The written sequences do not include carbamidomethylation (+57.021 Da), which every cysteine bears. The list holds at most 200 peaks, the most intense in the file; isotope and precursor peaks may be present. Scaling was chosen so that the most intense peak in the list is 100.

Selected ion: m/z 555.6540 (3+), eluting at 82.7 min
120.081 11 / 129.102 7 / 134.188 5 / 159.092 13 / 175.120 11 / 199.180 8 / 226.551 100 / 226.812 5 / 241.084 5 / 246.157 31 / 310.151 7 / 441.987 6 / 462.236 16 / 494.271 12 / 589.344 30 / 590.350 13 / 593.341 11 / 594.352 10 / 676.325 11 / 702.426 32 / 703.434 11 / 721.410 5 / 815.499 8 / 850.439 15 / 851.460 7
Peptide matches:
  ATHLAVQEILGIRPF [almost certain]
Chemical formula: C77H125N21O20; Calculated monoisotopic mass: 1663.9410 Da; Intensity explained: 40%; Cleavages seen: 7 of 14; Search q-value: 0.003; Precursor neutral mass: 1663.940 Da; Specificity: one end was not made by the enzyme
Peak identities: y5 (589.34), y6 (702.43), y7 (815.50), b3 (310.15), b5 (494.27), b6 (593.34), b7 (721.41), b8 (850.44), imm. F (120.08), y5 13C (590.35), y6 13C (703.43)

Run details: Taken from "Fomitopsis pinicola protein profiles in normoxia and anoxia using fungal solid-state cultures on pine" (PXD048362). The sample originates from Fomitopsis pinicola. Protease: trypsin. For these measurements the instrument was Orbitrap Exploris 480.